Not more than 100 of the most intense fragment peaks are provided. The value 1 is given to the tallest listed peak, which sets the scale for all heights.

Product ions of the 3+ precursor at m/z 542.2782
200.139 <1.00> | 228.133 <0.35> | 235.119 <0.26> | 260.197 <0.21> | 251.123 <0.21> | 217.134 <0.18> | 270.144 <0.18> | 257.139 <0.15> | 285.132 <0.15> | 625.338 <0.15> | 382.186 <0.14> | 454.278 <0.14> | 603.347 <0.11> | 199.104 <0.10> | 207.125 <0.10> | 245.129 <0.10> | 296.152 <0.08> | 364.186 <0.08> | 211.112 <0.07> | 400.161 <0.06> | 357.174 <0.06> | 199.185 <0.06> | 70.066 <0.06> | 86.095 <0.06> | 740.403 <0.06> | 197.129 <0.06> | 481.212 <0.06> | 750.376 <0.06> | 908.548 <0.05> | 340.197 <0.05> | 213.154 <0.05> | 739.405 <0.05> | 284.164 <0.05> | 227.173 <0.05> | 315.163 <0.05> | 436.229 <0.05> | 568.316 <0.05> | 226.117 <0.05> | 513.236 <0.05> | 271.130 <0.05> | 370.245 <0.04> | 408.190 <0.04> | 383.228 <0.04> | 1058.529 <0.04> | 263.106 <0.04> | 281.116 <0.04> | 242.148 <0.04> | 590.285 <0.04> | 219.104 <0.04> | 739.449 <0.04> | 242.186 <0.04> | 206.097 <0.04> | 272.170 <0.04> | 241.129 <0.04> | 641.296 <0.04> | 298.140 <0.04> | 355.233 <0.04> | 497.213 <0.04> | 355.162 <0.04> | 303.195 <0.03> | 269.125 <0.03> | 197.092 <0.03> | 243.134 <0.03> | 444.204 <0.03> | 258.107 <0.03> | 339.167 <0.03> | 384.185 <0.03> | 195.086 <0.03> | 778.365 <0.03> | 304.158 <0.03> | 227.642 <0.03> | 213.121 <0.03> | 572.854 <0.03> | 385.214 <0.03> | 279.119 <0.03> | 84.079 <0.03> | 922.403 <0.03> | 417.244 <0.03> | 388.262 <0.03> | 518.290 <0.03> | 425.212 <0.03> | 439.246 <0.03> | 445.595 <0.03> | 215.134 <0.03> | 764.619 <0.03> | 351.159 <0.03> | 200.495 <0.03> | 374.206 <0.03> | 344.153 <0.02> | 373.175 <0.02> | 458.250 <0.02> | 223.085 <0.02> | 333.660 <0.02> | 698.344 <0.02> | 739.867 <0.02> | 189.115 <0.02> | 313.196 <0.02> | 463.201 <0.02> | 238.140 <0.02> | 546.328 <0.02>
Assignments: y2 (260.197) | y3 (388.262) | y5 (546.328) | y6 (603.347) | y7 (740.403) | b2 (245.129) | b3 (382.186) | b13^2 (739.867) | y2-18 (242.186) | y3-18 (370.245) | a2 (217.134) | P immonium (70.066) | L/I immonium (86.095)
What it could be:
1. FPHFDLQHGSAQIK (fair)
Observed mass: 1623.813 Da

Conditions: The sample: extract: tryptic peptide digest. Protein digestion was performed with trypsin. These spectra were measured on timsTOF HT.